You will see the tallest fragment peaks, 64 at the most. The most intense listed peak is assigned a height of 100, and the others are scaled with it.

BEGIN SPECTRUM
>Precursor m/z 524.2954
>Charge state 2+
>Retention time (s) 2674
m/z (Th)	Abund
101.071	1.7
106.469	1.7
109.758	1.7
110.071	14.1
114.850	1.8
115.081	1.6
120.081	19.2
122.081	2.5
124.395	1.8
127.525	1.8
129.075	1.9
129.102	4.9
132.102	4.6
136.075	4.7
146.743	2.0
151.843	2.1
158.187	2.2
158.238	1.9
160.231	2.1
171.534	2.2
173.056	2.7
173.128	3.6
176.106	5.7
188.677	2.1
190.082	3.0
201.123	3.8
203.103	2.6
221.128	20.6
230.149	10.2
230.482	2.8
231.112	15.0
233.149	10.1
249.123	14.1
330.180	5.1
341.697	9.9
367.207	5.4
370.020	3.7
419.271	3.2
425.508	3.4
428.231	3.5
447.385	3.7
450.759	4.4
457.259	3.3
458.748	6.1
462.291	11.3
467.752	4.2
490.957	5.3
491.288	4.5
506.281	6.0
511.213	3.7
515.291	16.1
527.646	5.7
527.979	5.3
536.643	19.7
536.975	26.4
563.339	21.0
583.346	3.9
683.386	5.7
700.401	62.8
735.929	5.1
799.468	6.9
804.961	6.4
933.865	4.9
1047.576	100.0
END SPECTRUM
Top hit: FTVHTKTTL
Probability: 99%
PTMs: none | Formula: C48H78N12O14 | Monoisotopic mass: 1046.5760 Da | Share of listed intensity explained: 67% | Bonds covered: 7 of 8 | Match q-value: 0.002 | From protein: Sorting nexin-5 (SNX5, Q9Y5X3) | Position in protein: 47-55 | Organism: Homo sapiens | Neutral mass: 1046.576 Da
Peak annotations: imm H at 110.07 | imm F at 120.08 | y1 at 132.10 | internal TV-CO at 173.13 | internal TV at 201.12 | internal TT at 203.10 | a2 at 221.13 | internal TK at 230.15 | b2-H2O at 231.11 | y2 at 233.15 | b2 at 249.12 | b3-H2O at 330.18 | y6-H2O 2+ at 341.70 | internal HTK at 367.21 | y8 2+ at 450.76 | b8 2+ at 458.75 | y4 at 462.29 | prec-H2O 2+ at 515.29 | y5 at 563.34 | y6 at 700.40 | y7 at 799.47 | prec at 1047.58

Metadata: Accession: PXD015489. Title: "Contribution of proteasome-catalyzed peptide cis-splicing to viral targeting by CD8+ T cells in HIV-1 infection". This one is from Homo sapiens. Sample details: strain: CD4.221 HLA-C*03:03 transfectant; material: B cell line cells; treatment: HIV-1 NL4-3 infection; extract: HLA class I-bound peptides (W6/32 immunoprecipitation). Note that the peptides were measured with no protease digestion. The experiment used Orbitrap Fusion Lumos as its mass spectrometer.